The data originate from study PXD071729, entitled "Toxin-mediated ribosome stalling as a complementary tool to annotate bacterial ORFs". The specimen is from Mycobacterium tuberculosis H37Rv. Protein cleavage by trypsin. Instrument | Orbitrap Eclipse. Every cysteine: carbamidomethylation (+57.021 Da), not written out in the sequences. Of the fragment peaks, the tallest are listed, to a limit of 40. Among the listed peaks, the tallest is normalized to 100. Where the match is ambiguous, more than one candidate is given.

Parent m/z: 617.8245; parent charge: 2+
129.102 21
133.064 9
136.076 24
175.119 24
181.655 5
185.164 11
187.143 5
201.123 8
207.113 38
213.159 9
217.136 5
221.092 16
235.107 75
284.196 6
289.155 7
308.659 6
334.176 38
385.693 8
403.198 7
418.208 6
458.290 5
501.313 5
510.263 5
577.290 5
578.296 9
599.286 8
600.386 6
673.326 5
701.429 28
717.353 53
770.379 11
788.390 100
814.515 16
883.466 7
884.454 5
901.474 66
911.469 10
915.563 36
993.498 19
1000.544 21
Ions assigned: 175.119 = y1; 308.659 = y6(2+); 717.353 = y7; 788.390 = y8; 901.474 = y9; 1000.544 = y10; 235.107 = b2; 334.176 = b3; 770.379 = y8-H2O; 385.693 = y8-H2O(2+); 883.466 = y9-H2O; 884.454 = y9-NH3; 207.113 = a2; 185.164 = internal-VL-CO; 213.159 = internal-VL; 284.196 = internal-AVL; 136.076 = immonium Y
Possible sequences:
* YAVLATPSAADR, 99%
PTMs: none; Intensity explained: 67%; Source protein: Lon N-terminal domain-containing protein (Rv0434, P96280); Residues: 185-196; Measured neutral mass: 1233.634 Da